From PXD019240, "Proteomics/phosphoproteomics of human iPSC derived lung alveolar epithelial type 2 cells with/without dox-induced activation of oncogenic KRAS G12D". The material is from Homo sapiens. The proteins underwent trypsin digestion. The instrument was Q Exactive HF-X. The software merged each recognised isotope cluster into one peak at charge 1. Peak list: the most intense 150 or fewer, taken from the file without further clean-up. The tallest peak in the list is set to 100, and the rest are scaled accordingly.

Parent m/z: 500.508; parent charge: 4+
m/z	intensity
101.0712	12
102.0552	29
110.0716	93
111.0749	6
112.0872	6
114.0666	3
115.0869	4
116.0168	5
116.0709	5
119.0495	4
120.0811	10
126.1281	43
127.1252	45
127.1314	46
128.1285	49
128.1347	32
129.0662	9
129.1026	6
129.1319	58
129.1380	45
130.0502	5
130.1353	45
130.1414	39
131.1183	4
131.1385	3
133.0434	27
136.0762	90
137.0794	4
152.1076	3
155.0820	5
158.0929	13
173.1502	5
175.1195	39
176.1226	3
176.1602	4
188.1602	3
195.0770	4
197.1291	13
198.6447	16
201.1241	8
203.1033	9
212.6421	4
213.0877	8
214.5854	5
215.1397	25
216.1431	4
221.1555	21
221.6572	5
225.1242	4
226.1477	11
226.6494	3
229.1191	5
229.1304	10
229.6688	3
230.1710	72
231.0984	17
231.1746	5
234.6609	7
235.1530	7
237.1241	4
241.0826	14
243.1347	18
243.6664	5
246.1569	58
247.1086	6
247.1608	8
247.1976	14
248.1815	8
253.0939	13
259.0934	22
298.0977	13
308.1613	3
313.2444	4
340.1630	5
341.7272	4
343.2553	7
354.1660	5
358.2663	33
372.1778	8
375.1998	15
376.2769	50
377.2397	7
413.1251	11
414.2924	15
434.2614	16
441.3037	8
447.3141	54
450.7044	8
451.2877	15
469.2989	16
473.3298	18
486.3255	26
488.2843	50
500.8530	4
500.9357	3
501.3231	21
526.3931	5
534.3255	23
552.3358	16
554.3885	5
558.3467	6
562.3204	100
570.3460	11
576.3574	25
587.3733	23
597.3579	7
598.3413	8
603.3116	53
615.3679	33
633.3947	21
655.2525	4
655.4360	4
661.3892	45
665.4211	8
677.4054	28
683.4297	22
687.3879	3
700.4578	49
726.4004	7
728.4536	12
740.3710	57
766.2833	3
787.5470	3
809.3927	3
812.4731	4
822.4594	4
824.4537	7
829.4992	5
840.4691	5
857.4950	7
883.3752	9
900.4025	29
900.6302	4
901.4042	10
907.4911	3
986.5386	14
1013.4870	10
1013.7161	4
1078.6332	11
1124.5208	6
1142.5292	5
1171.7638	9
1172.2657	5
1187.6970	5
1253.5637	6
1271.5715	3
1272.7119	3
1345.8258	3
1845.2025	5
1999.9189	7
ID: [+229.1629]-KQELEEIC[+57.0215]HDLEAR [firm, 98%]
PTMs: a TMT 6/10/11-plex tag on the N-terminus and carbamidomethylation on C8
Cleavages seen: 13 of 13
Protein match: Myosin-9 (MYH9, P35579)
Residues: 910-923
Organism: Homo sapiens
Stretches of unproven order: none
What each peak is: 101.0712 Q immonium, 102.0552 E immonium, 110.0716 H immonium, 111.0749 H immonium 13C, 112.0872 R-NH3 immonium, 126.1281 tag reporter, 127.1252 tag reporter, 127.1314 tag reporter, 128.1285 tag reporter, 128.1347 tag reporter, 129.1319 tag reporter, 129.1380 tag reporter, 130.1353 tag reporter, 130.1414 tag reporter, 131.1385 tag reporter, 133.0434 C(cam) immonium, 158.0929 y(1)-NH3, 175.1195 y(1), 176.1226 y(1) 13C, 229.1304 y(2)-NH3, 230.1710 whole tag, 231.1746 whole tag 13C, 234.6609 b(2)-H2O(2+), 235.1530 b(2)-NH3(2+), 243.6664 b(2)(2+), 246.1569 y(2), 247.1608 y(2) 13C, 354.1660 int(ELE-H2O), 358.2663 b(1), 372.1778 int(ELE), 375.1998 y(3), 413.1251 int(C[+57.0215]HD), 450.7044 y(7)(2+), 469.2989 b(2)-NH3, 486.3255 b(2), 488.2843 y(4), 587.3733 a(3), 597.3579 b(3)-H2O, 598.3413 b(3)-NH3, 603.3116 y(5), 615.3679 b(3), 700.4578 a(4), 728.4536 b(4), 740.3710 y(6), 829.4992 a(5), 840.4691 b(5)-NH3, 857.4950 b(5), 883.3752 y(7)-NH3, 900.4025 y(7), 901.4042 y(7) 13C, 986.5386 b(6), 1013.4870 y(8), 1124.5208 y(9)-H2O, 1142.5292 y(9), 1253.5637 y(10)-H2O, 1271.5715 y(10)